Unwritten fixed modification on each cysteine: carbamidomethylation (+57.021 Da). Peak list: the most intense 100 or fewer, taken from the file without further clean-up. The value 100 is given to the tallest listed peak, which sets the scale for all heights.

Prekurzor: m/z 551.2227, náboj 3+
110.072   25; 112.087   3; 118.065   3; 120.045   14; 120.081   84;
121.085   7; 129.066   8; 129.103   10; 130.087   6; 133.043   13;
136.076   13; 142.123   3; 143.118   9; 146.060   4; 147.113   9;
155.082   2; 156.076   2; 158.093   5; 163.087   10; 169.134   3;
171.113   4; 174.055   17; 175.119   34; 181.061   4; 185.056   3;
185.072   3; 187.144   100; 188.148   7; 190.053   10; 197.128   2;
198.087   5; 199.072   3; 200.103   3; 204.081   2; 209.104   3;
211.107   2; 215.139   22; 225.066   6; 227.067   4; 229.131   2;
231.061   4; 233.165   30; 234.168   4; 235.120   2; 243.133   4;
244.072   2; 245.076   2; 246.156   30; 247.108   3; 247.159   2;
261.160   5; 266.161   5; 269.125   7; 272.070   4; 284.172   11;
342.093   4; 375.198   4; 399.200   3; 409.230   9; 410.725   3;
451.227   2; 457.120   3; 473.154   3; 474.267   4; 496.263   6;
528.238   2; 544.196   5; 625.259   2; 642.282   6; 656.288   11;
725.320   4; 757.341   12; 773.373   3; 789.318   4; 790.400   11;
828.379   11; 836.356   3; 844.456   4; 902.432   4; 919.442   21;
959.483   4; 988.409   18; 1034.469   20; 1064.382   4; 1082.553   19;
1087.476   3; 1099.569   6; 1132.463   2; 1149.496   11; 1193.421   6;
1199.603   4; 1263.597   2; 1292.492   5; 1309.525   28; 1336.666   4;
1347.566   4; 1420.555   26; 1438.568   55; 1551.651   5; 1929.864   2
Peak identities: 147.113 is y1, 284.172 is y2, 399.200 is y3, 200.103 is y3²⁺, 528.238 is y4, 642.282 is y5, 789.318 is y6, 261.160 is b2, 129.103 is y1-H2O, 130.087 is y1-NH3, 266.161 is y2-H2O, 625.259 is y5-NH3, 725.320 is y6-CH4SO, 233.165 is a2, 110.072 is Imm-H, 120.081 is Imm-F, 121.085 is Imm-F iso1, 234.168 is a2 iso1
ID: FLEDDDQM(ox)NEDHK
Estimated confidence: 99%
Runners-up: -
Modified residues: oxidation on M8; Molecular formula: C67H98N18O29S; Theoretical neutral mass: 1650.6468 Da; Mass error: -0.3 ppm; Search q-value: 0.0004; Order not fixed by the main ion series: F1-L2, E3-Q7

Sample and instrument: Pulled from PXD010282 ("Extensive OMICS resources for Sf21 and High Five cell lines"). Species in the dataset: Spodoptera frugiperda and Trichoplusia ni. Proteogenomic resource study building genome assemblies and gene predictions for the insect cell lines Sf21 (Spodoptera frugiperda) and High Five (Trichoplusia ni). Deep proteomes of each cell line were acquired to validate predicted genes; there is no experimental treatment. The sample: strain: Sf21; material: cells; extract: tryptic peptides, high pH reversed-phase prefractionated; method: MaxQuant Andromeda peak list, HCD FTMS. The digesting enzyme was trypsin. Multiply charged fragments may be listed at their singly charged m/z, since the data were charge-deconvoluted.